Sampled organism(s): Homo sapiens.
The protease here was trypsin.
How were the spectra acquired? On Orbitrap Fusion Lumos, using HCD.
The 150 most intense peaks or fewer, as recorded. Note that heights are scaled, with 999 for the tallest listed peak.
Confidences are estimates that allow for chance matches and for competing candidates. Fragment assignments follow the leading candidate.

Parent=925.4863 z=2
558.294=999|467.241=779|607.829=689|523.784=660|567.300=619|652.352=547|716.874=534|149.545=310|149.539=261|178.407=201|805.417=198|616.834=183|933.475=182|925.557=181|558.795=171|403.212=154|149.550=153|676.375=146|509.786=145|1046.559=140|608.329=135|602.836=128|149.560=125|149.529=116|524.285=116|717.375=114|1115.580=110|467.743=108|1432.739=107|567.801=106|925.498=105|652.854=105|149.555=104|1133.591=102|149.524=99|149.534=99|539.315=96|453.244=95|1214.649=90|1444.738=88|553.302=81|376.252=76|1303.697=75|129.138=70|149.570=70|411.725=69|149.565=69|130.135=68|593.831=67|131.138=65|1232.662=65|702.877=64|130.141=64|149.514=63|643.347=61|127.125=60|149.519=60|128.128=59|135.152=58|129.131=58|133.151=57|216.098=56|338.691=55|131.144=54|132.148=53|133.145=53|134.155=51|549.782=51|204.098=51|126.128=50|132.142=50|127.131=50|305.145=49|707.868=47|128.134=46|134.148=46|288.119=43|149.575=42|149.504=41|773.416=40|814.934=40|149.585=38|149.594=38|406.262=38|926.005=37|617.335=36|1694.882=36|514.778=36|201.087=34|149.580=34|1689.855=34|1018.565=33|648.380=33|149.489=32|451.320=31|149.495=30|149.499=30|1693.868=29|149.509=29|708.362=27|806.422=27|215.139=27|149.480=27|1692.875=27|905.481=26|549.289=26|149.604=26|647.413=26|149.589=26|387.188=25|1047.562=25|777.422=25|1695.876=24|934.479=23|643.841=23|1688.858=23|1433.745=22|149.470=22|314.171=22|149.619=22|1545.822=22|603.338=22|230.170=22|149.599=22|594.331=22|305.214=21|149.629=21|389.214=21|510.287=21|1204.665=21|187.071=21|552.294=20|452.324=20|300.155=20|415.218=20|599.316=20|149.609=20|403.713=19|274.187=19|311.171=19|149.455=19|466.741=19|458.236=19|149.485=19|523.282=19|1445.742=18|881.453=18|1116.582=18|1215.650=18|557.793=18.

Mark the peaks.
204.098 [y2] | 305.145 [y3] | 376.252 [b1] | 539.315 [b2] | 676.375 [b3] | 805.417 [b4] | 933.475 [b5] | 1046.559 [b6] | 1133.591 [b7] | 567.300 [b7²⁺] | 1232.662 [b8] | 616.834 [b8²⁺] | 1303.697 [b9] | 652.352 [b9²⁺] | 1432.739 [b10] | 716.874 [b10²⁺] | 1545.822 [b11] | 773.416 [b11²⁺] | 187.071 [y2-NH3] | 288.119 [y3-NH3] | 1115.580 [b7-H2O] | 558.294 [b7-H2O²⁺] | 1214.649 [b8-H2O] | 607.829 [b8-H2O²⁺] | 643.347 [b9-H2O²⁺] | 707.868 [b10-H2O²⁺] | 814.934 [b12-H2O²⁺] | 648.380 [a3] | 777.422 [a4] | 905.481 [a5] | 1018.565 [a6] | 1204.665 [a8] | 201.087 [internal AE] | 215.139 [internal IT] | 216.098 [internal TN] | 300.155 [internal VAE] | 314.171 [internal AEI] | 387.188 [internal SVAE] | 415.218 [internal AEIT] | 305.214 [whole tag] | 126.128 [reporter ion] | 127.125 [reporter ion] | 127.131 [reporter ion] | 128.128 [reporter ion] | 128.134 [reporter ion] | 129.131 [reporter ion] | 129.138 [reporter ion] | 130.135 [reporter ion] | 130.141 [reporter ion] | 131.138 [reporter ion] | 131.144 [reporter ion] | 132.142 [reporter ion] | 132.148 [reporter ion] | 133.145 [reporter ion] | 133.151 [reporter ion] | 134.148 [reporter ion] | 134.155 [reporter ion] | 135.152 [reporter ion] | 558.795 [b7-H2O²⁺ isotope] | 567.801 [b7²⁺ isotope] | 608.329 [b8-H2O²⁺ isotope] | 617.335 [b8²⁺ isotope] | 652.854 [b9²⁺ isotope] | 717.375 [b10²⁺ isotope] | 806.422 [b4 isotope] | 934.479 [b5 isotope] | 1047.562 [b6 isotope] | 1116.582 [b7-H2O isotope] | 1215.650 [b8-H2O isotope] | 1433.745 [b10 isotope]

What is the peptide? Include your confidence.
(+304.21)-AYHEQLSVAEITNA [0.99]

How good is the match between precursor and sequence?
Theoretical m/z = 925.4844, thus error = +2.1 ppm.